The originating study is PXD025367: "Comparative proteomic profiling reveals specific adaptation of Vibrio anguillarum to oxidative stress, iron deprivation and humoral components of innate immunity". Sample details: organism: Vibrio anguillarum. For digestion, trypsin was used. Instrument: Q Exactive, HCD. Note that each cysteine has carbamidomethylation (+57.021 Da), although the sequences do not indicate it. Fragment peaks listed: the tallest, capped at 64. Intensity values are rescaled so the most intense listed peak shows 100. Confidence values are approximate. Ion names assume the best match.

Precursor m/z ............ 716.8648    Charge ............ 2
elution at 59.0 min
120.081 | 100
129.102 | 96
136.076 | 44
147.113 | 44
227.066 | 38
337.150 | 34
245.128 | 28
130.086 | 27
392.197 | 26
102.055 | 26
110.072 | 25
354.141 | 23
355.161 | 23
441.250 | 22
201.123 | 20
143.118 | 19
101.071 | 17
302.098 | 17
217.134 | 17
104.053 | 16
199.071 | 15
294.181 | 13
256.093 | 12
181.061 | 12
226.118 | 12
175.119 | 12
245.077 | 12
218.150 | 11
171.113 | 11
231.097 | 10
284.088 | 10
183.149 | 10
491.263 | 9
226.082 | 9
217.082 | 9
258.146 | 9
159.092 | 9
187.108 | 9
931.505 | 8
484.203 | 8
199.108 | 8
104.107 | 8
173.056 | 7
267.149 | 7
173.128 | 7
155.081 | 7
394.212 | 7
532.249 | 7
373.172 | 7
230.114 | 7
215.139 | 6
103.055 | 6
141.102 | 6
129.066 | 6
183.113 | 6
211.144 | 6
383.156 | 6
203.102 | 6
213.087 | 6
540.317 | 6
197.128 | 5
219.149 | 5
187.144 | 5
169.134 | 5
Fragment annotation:
- 102.055: a1
- 120.081: F immonium
- 129.102: y1-18
- 130.086: y1-17
- 147.113: y1
- 217.082: a2
- 227.066: b2-18
- 245.077: b2
- 258.146: internal GVT
- 284.088: b3-18
- 294.181: y2
- 302.098: b3
- 373.172: internal DGVT
- 383.156: b4-18
- 392.197: internal PFF
- 394.212: internal FFV
- 441.250: y3
- 484.203: b5-18
- 491.263: internal PFFV
- 540.317: y4
- 931.505: y7
Match: EDGVTPFFVFFK - high
PTMs: none; Error: +5.3 ppm; Matched intensity: 49%; Bond coverage: 7 of 11; Stretches of unproven order: E1-D2, V4-T5, P6-F8